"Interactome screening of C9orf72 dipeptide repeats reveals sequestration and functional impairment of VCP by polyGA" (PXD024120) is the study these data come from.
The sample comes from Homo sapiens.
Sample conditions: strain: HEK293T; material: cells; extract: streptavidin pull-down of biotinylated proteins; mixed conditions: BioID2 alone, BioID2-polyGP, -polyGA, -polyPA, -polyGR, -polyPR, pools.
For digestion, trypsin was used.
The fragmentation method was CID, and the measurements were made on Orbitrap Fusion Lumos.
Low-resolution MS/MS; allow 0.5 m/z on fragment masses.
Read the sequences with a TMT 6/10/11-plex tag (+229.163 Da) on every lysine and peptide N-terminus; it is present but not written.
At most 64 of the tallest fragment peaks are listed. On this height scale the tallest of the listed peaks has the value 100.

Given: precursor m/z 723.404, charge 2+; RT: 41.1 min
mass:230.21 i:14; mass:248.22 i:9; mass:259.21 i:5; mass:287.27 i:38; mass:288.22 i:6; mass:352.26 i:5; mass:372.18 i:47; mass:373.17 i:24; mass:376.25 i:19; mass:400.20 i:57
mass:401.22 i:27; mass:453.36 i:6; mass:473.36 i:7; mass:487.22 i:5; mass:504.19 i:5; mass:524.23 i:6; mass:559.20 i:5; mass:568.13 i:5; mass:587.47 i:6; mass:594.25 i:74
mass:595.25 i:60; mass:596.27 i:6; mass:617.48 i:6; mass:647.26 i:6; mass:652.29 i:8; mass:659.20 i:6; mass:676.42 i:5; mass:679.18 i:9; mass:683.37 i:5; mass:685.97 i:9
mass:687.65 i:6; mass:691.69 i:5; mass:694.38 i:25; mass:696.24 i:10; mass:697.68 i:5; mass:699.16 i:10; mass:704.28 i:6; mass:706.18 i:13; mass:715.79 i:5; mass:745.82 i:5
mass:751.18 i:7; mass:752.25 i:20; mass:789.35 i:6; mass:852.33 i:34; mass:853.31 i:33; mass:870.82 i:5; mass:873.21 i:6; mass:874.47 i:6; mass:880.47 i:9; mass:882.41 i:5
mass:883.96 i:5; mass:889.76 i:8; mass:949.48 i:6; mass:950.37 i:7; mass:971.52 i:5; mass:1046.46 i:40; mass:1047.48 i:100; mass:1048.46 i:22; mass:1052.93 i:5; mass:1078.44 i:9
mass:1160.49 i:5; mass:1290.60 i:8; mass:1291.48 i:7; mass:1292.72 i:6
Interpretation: GIPPEEPGAPPR [strong, 85%]
PTMs: only the fixed ones; Elemental formula: C62[13C]4H105N16[15N]O19; Calculated monoisotopic mass: 1444.7877 Da; Share of listed intensity explained: 33%; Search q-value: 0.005; Protein: Protein PRRC2A (PRRC2A, P48634); Residues: 936-947; Species: Homo sapiens; Precursor neutral mass: 1444.793 Da
Annotated peaks:
- a1+, 259.21
- b1+, 287.27
- a2+, 372.18
- b2+, 400.20
- y6+, 594.25
- y7-NH3+, 706.18
- y8+, 852.33
- y10+, 1046.46